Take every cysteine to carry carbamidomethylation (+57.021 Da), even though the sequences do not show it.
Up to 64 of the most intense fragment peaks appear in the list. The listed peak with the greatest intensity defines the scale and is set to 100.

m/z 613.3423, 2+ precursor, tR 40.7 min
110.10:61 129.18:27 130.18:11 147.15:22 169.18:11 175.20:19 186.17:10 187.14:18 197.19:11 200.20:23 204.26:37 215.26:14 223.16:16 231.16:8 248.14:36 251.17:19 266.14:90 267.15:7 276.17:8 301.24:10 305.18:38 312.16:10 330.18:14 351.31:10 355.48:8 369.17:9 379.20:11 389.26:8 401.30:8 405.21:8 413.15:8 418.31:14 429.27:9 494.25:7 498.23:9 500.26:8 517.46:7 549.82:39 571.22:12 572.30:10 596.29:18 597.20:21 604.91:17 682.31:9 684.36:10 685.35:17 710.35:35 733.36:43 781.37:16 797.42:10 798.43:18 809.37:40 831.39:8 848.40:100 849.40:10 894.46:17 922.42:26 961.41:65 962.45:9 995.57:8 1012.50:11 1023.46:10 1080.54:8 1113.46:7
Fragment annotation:
147.15,y1 +K
276.17,y2 +E
413.15,y3 +H
500.26,y4 +S
571.22,y5 +A
684.36,y6 +L
797.42,y7 +L
215.26,b2 +LT
330.18,b3 +D
429.27,b4 +V
129.18,y1-H2O
197.19,b2-H2O
312.16,b3-H2O
187.14,a2
401.30,a4
110.10,imm H
Ranked matches:
1. LTDVLLASHEK	secure, 99%
Precursor mass error: -1.1 ppm
Backbone bonds with an ion: 9 of 10
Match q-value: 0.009
Neutral mass: 1224.670 Da

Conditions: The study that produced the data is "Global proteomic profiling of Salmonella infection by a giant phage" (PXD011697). Material from Salmonella phage SPN3US was analysed. Recorded for this sample: material: cells; medium: M9CA medium with glucose. Protein cleavage by trypsin. The mass spectrometer used for acquisition was Orbitrap Fusion Lumos. Fragment tolerance: 0.5 m/z.